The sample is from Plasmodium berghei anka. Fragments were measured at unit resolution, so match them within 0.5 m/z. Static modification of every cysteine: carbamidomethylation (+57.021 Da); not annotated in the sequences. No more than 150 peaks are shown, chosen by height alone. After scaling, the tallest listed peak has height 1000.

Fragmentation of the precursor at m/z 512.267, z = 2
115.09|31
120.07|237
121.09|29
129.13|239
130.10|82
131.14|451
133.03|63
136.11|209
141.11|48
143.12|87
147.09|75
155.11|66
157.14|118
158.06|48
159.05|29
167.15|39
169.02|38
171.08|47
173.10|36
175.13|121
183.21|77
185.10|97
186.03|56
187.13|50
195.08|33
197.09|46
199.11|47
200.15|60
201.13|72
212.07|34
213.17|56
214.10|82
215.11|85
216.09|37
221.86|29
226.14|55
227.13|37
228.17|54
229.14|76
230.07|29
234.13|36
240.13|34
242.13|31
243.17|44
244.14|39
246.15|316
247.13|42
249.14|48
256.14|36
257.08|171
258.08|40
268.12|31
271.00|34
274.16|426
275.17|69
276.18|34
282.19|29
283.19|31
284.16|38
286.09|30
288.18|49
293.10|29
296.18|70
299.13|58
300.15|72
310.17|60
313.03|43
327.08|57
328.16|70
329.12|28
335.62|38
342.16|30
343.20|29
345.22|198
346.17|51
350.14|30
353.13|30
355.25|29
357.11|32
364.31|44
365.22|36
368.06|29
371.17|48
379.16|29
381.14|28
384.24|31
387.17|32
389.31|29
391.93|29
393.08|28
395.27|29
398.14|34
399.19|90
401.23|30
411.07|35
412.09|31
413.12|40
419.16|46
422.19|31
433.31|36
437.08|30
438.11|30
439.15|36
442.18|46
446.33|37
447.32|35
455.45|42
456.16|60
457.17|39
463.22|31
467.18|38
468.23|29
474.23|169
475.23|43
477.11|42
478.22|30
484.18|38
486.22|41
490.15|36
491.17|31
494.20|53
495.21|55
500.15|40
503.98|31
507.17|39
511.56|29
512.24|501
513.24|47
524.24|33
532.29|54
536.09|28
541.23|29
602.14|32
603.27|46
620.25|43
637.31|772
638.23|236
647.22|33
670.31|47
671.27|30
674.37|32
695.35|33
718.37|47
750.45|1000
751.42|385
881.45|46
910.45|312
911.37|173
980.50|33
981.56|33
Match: LCIYEGLR (confident)
Mods: only the fixed ones; Molecular formula: C45H74N12O13S; Monoisotopic mass: 1022.5219 Da; Neutral mass: 1022.519 Da; Residues the ladder does not order: none
Ion assignments:
Imm-Y 136.11
y1-H2O 157.14
y1 175.13
a2 246.15
b2-H2O 256.14
b2-NH3 257.08
b2 274.16
y2 288.18
y3 345.22
b3 387.17
y4 474.23
y4 M+1 475.23
b4-H2O 532.29
y5 637.31
y5 M+1 638.23
b6-H2O 718.37
y6 750.45
y6 M+1 751.42
y7 910.45
y7 M+1 911.37